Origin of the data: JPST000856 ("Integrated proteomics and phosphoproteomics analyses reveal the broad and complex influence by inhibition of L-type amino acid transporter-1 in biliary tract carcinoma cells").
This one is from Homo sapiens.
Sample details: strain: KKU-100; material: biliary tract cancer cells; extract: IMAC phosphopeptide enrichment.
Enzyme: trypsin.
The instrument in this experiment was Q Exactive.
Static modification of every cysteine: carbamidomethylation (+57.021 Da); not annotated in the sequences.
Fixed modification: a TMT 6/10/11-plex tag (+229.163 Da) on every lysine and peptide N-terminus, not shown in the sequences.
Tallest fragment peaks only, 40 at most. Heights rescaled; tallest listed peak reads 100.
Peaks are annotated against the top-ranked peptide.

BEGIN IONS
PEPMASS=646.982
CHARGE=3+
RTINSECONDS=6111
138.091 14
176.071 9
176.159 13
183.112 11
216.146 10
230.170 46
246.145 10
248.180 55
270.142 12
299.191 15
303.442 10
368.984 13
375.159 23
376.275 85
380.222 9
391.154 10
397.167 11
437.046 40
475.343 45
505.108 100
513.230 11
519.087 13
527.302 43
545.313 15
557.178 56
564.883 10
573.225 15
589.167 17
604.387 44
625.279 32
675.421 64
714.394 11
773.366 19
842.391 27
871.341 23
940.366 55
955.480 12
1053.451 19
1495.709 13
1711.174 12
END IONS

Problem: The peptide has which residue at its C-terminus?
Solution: Lysine, written K.

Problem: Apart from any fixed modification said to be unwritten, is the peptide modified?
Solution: Yes. Modification list: phosphorylation on S1 and phosphorylation on S6.

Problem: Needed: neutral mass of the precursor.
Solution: 1937.924 Da, which is the difference m/z − 1.00728 multiplied by 3.

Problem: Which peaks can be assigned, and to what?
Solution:
230.170	cleaved tag
376.275	y1
397.167	b1
475.343	y2
527.302	b3-H3PO4
604.387	y3
625.279	b3
675.421	y4
773.366	b5-H3PO4
871.341	b5
940.366	b6-H3PO4
1053.451	b7-H3PO4

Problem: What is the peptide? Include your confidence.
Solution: S(+79.97)LDMDS(+79.97)IIAEVK
Match probability: 0.99